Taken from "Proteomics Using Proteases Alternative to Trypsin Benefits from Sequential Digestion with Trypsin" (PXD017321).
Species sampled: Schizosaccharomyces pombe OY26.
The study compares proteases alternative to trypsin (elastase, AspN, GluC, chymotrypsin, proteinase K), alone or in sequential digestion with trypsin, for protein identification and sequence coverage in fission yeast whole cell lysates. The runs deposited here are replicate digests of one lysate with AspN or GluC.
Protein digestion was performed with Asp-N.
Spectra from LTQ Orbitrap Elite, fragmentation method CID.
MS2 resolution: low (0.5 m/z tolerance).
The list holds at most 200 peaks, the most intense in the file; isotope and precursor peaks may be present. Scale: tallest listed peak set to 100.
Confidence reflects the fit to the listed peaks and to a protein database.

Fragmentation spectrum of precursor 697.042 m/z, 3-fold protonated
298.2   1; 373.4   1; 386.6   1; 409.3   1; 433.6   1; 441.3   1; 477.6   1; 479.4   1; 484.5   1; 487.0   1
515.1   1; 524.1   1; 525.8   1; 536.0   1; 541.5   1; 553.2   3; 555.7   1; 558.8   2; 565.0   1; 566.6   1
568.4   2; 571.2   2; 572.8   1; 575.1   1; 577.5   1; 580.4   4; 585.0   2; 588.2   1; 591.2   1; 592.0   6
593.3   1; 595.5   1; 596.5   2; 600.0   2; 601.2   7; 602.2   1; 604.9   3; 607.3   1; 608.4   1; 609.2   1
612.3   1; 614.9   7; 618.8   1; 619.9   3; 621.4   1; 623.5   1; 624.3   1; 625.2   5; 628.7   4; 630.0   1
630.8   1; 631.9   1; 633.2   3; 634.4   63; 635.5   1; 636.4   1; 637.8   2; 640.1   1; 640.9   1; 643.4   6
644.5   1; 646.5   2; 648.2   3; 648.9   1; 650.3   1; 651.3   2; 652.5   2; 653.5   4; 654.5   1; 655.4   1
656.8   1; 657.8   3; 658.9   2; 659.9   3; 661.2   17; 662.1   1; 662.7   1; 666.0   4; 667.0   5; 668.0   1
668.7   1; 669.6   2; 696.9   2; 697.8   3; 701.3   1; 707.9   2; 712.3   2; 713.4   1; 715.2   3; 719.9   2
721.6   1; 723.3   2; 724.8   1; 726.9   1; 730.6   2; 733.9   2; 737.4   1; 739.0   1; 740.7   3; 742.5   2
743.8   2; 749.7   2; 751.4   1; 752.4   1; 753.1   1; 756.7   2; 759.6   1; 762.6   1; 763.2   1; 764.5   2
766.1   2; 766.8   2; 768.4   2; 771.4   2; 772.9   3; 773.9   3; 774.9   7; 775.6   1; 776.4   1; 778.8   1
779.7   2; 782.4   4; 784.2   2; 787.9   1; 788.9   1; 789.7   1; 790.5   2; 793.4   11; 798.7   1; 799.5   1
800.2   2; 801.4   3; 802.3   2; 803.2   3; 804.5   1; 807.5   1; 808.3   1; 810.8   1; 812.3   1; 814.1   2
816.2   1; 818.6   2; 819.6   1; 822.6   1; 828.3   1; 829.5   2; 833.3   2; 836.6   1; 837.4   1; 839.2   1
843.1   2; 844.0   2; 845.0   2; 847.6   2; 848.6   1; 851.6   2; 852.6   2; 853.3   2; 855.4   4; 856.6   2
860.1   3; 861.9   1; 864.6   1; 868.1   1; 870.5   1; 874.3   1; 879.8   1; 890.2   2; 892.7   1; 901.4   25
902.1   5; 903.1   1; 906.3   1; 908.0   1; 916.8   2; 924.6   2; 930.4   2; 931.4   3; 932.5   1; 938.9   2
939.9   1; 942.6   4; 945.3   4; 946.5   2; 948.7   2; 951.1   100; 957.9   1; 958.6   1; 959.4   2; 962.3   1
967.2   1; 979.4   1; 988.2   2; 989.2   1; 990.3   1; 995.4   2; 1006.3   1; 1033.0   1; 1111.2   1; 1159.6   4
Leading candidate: DILRNFAESIKTC(+57.02)GPVVLG
Confidence in the match: confident, 99%
Next best: n/a
Elemental formula: C92H153N25O28S
Calculated mass: 2088.1038 Da
Intensity explained: 37%
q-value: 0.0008
Species: Schizosaccharomyces pombe
Marked peaks:
b10++ 580.4
b17+++ 634.4
y13++ 666.0
b13++ 774.9
b16++ 901.4
b17++ 951.1
b8 959.4
b10 1159.6